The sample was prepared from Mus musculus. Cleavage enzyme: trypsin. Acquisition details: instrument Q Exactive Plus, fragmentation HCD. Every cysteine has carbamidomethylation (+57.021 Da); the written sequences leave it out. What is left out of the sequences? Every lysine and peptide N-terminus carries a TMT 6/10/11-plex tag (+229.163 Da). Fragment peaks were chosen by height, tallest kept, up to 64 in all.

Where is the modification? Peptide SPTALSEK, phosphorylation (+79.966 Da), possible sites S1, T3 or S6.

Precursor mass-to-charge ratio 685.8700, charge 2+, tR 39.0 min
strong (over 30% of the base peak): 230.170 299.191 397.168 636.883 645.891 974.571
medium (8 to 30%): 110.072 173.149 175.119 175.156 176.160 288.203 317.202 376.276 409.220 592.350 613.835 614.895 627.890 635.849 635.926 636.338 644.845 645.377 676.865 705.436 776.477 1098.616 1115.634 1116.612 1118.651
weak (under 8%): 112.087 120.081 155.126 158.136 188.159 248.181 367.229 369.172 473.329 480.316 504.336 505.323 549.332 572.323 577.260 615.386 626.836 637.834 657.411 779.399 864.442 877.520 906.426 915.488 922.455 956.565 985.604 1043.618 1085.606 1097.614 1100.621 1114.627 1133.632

The observation of b1+ at 397.168, y6+ at 877.520 and y7+ at 974.571 is consistent with S1 and inconsistent with T3. Checked against b1+ at 397.168, y3+ at 592.350 and y7+ at 974.571: S1 fits, no fit for S6. S[Phospho]PTALSEK, modified at S1.

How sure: 0.99
Peak labels: p-H3PO4++ (636.883); tag ion (230.170); y7+ (974.571); b1+ (397.168); y1+ (376.276); y3+ (592.350); p-H2O++ (676.865); y4+ (705.436); y5+ (776.477); y2+ (505.323); b5+ (779.399); a1+ (369.172); y7-H2O+ (956.565); y6+ (877.520); b3-H2O+ (577.260)